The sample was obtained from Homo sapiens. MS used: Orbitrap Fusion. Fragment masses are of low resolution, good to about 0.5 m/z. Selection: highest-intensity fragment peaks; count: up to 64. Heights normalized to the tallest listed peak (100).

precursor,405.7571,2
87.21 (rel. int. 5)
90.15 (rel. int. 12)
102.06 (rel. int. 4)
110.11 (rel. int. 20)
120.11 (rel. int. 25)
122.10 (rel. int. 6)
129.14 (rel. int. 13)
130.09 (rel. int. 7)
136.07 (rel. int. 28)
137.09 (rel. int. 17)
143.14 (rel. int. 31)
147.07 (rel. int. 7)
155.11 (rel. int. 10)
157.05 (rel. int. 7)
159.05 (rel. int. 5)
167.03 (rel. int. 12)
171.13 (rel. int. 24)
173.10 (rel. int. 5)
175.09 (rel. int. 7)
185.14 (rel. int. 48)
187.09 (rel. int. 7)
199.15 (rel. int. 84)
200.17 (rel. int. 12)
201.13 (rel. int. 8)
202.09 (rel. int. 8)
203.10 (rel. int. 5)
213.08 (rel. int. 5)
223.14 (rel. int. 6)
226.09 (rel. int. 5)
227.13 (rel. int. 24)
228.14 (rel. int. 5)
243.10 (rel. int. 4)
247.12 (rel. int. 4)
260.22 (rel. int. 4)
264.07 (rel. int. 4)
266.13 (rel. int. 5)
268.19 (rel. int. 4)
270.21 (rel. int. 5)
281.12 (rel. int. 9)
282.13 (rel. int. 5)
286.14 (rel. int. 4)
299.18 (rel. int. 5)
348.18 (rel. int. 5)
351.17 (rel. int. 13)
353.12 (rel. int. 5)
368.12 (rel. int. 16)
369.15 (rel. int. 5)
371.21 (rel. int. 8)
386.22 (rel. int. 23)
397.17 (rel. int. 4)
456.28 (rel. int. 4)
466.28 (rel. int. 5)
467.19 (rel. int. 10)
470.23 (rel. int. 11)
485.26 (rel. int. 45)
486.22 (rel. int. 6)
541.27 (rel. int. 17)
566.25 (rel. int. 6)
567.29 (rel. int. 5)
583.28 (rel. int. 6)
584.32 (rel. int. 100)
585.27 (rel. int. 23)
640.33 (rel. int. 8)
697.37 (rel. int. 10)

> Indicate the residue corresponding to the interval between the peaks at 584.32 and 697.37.
Gap of 113.05 observed, consistent with residue mass 113.08 for leucine or isoleucine (L/I).

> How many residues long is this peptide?
7 residues.

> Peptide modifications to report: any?
Yes. Present: a heavy SILAC label on R7.

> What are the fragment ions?
y1-H2O = 167.03, y1 = 185.14, a2 = 199.15, b2 = 227.13, y4^2+ = 243.10, y2-H2O = 281.12, y2 = 299.18, y3-H2O = 368.12, y3 = 386.22, y4 = 485.26, y4 13C = 486.22, y5-H2O = 566.25, y5 = 584.32, y5 13C = 585.27, y6 = 697.37

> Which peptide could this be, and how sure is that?
1) LIVVSNR(+10) 99%

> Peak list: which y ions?
y1, y2, y3, y4, y5 and y6.

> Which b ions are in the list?
b2.